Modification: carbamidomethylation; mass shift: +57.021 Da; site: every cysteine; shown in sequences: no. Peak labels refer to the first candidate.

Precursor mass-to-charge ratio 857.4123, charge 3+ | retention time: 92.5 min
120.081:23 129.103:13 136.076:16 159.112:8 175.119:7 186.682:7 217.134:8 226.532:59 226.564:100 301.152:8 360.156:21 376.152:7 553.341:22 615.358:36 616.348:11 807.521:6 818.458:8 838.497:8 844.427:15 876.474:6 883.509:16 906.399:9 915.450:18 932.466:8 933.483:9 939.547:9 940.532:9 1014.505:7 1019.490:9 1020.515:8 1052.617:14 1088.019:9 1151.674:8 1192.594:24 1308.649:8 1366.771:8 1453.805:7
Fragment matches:
175.119	y1 +R
553.341	y5
932.466	y8 +DYT
1192.594	y10 +PY
906.399	b10
1019.490	b11 +L
915.450	y8-17
360.156	internal-PFD
376.152	internal-DPY
120.081	immonium F
136.076	immonium Y
Top hit: SPTGSANYAGLPFDPYDYTPLPAR
Probability: 90%
Modifications: none
Precursor error: +1.0 ppm
Intensity explained: 29%
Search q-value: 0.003
Source protein: Actin-like ATPase domain-containing protein (FOMPIDRAFT_1134789, S8DL27)
Position in protein: 247-270
Observed mass: 2569.215 Da
Order taken from the database: S1-G10, P12-D14, P15-Y16, D17-T19, P20-A23

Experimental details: The sample under study is from Fomitopsis pinicola. Digestion of the proteins employed trypsin. The instrument used was Orbitrap Exploris 480.